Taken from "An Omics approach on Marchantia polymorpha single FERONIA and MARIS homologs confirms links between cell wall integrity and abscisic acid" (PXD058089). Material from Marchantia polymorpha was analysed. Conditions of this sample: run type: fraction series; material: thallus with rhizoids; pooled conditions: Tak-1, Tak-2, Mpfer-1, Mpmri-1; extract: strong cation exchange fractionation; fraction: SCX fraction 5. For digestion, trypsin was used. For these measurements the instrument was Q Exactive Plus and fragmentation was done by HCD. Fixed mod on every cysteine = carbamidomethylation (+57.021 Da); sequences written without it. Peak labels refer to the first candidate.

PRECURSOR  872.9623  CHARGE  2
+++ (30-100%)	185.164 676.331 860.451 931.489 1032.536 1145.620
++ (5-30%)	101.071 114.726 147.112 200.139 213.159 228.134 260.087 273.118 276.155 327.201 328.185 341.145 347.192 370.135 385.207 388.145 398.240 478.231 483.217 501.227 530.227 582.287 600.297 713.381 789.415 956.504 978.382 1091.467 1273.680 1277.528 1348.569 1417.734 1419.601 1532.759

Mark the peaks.
147.112 [y1] | 276.155 [y2] | 347.192 [y3] | 478.231 [y4] | 676.331 [y6] | 789.415 [y7] | 860.451 [y8] | 931.489 [y9] | 1032.536 [y10] | 1145.620 [y11] | 1273.680 [y12] | 1417.734 [y14] | 1532.759 [y15] | 213.159 [b2] | 328.185 [b3] | 385.207 [b4] | 600.297 [b6] | 713.381 [b7] | 956.504 [b10] | 582.287 [b6-H2O] | 185.164 [a2] | 260.087 [internal DGS] | 273.118 [internal GSQ] | 388.145 [internal DGSQ] | 530.227 [internal PTMAE] | 101.071 [Q immonium]

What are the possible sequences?
VLDGSQITAALPTMAEK [secure, 99%]

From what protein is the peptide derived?
EF-hand domain-containing protein (AXG93_2953s1030, A0A176WMY0), residues 9 to 25.

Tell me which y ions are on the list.
y1, y2, y3, y4, y6, y7, y8, y9, y10, y11, y12, y14 and y15.

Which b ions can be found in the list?
b2, b3, b4, b6, b7 and b10.